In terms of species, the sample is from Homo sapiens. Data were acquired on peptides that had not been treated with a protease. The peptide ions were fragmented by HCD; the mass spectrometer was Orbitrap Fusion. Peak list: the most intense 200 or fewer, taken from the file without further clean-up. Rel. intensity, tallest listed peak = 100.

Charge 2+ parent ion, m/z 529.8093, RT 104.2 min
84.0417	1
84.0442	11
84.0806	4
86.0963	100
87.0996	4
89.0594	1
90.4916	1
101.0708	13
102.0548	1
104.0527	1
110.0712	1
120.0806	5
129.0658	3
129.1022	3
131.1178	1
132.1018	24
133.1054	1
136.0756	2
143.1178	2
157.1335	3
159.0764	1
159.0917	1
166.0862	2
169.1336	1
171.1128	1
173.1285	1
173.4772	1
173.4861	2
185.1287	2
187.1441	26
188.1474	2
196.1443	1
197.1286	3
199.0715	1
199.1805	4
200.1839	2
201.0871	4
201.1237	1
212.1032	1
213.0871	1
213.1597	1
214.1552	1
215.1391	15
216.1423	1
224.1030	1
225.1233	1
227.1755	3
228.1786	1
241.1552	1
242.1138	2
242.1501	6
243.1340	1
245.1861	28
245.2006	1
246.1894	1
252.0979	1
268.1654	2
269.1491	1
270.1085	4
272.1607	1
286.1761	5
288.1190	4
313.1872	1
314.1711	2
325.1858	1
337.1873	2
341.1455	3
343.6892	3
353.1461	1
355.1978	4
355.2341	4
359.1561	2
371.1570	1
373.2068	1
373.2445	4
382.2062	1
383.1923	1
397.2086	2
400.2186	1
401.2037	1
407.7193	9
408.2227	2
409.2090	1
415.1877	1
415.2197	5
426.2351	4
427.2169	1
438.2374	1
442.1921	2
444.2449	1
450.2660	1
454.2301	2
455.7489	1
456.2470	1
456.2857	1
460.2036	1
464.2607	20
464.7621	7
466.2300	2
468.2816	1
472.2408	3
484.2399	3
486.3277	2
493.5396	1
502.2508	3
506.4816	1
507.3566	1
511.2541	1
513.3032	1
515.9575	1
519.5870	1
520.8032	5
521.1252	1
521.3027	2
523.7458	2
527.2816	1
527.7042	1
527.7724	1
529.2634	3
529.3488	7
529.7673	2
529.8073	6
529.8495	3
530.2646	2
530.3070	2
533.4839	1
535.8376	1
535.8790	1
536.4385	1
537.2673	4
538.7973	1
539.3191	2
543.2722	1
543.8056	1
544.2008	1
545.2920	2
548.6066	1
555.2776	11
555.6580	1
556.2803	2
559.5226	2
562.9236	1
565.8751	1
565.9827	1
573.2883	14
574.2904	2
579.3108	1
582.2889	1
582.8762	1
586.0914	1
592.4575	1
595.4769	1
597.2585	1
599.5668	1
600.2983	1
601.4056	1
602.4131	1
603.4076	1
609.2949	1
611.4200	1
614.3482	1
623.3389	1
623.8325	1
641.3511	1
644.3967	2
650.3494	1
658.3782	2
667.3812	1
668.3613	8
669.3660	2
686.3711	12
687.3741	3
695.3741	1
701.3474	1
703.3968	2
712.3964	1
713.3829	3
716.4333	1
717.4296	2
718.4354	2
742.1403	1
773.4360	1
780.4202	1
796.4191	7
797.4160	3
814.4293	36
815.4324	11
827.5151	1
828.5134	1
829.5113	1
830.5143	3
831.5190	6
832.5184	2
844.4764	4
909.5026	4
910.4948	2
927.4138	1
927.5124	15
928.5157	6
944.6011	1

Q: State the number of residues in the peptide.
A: 10 residues in total.

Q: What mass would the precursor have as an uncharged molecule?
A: Subtract 1.00728 from the m/z and multiply the result by 2: 1057.604 Da.

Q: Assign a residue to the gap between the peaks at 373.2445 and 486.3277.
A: Spacing 113.0832 -> leucine or isoleucine (L/I), residue mass 113.0841.

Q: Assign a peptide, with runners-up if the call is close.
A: TLAESALQLL (99%)

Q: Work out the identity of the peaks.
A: imm(E-H2O) at 84.0442; imm(L/I) at 86.0963; imm(L/I) iso1 at 87.0996; imm(Q) at 101.0708; imm(E) at 102.0548; y1 at 132.1018; y1 iso1 at 133.1054; LA-CO internal at 157.1335; SA internal at 159.0764; LA internal at 185.1287; a2 at 187.1441; a2 iso1 at 188.1474; b2-H2O at 197.1286; AE internal at 201.0871; LQ-CO internal at 214.1552; b2 at 215.1391; b2 iso1 at 216.1423; y2-H2O at 227.1755; LQ internal at 242.1501; y2 at 245.1861; y2 iso1 at 246.1894; b3-H2O at 268.1654; AES-H2O internal at 270.1085; SAL internal at 272.1607; b3 at 286.1761; AES internal at 288.1190; ALQ internal at 313.1872; LAE internal at 314.1711; y3-H2O at 355.2341; AESA internal at 359.1561; y3 at 373.2445; b4-H2O at 397.2086; SALQ internal at 400.2186; LAES internal at 401.2037; b4 at 415.2197; b5-H2O at 484.2399; y4 at 486.3277; b5 at 502.2508; parent-H2O++ at 520.8032; parent-H2O++ iso1 at 521.3027; parent++ at 529.8073; parent++ iso1 at 530.3070; a6 at 545.2920; b6-H2O at 555.2776; b6-H2O iso1 at 556.2803; b6 at 573.2883; b6 iso1 at 574.2904; y6 at 644.3967; a7 at 658.3782; b7-H2O at 668.3613; b7-H2O iso1 at 669.3660; b7 at 686.3711; b7 iso1 at 687.3741; y7 at 773.4360; b8-H2O at 796.4191; b8-H2O iso1 at 797.4160; b8 at 814.4293; b8 iso1 at 815.4324; y8 at 844.4764; b9-H2O at 909.5026; b9-NH3 at 910.4948; b9 at 927.5124; b9 iso1 at 928.5157